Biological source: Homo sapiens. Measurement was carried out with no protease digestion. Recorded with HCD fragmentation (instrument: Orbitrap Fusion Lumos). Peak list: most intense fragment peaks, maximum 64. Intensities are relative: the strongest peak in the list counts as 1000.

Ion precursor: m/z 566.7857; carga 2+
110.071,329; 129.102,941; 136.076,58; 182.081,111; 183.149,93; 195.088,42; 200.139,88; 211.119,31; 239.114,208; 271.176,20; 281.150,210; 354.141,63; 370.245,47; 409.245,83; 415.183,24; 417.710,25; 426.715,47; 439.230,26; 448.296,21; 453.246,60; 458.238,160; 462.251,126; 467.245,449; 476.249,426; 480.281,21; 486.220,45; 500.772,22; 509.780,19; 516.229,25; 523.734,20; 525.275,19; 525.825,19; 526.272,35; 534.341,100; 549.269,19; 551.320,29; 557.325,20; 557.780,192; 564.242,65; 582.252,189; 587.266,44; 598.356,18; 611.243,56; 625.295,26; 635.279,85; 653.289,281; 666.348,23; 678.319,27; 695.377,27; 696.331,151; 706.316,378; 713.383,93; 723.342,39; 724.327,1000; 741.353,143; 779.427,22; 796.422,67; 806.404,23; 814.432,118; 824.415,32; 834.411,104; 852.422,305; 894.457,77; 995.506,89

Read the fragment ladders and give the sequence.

Precursor neutral mass is 1131.557 Da (m/z 566.7857, charge state 2+).

The y series goes from the C-terminus, and its starting value is water plus a proton (19.018):
y1 182.081: +163.063 = Y
y2 281.150: +99.069 = V
y3 409.245: +128.095 = K
y4 480.281: +71.036 = A
y5 551.320: +71.039 = A
y6 666.348: +115.028 = D
y7 779.427: +113.079 = L/I
y8 894.457: +115.030 = D
y9 995.506: +101.049 = T
Difference between MH+ and the last y ion: 137.06 = H

From the N-terminus, the b series, with one proton (1.007) as its origin:
b2 239.114: +238.107 = a gap that may be H + T (this step gives no order)
b3 354.141: +115.027 = D
b5 582.252: +228.111 = a gap that may be D + L/I, or E + V, or M + P (this step gives no order)
b6 653.289: +71.037 = A
b7 724.327: +71.038 = A
b8 852.422: +128.095 = K
Between the last b ion and the whole peptide (MH+ - H2O): 262.13 = a gap that may be V + Y (this step gives no order)

The matching peptide is HTDIDAAKVY; 1131.556 Da is its calculated mass. The masses do not tell L from I, so that choice is not read from the ladders.

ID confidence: secure, 99%
Explained peaks:
724.33,b7
467.25,b9-H2O++
476.25,b9++
706.32,b7-H2O
110.07,imm(H)
852.42,b8
653.29,b6
281.15,y2
239.11,b2
557.78,parent-H2O++
582.25,b5
696.33,a7
182.08,y1
834.41,b8-H2O
995.51,y9
200.14,internal AK
635.28,b6-H2O
409.25,y3
894.46,y8
564.24,b5-H2O
354.14,b3
136.08,imm(Y)
370.25,internal AAKV
426.72,b8++
211.12,a2
551.32,y5
625.30,a6
417.71,b8-H2O++
415.18,internal DIDA
666.35,y6
779.43,y7
480.28,y4
271.18,internal AAK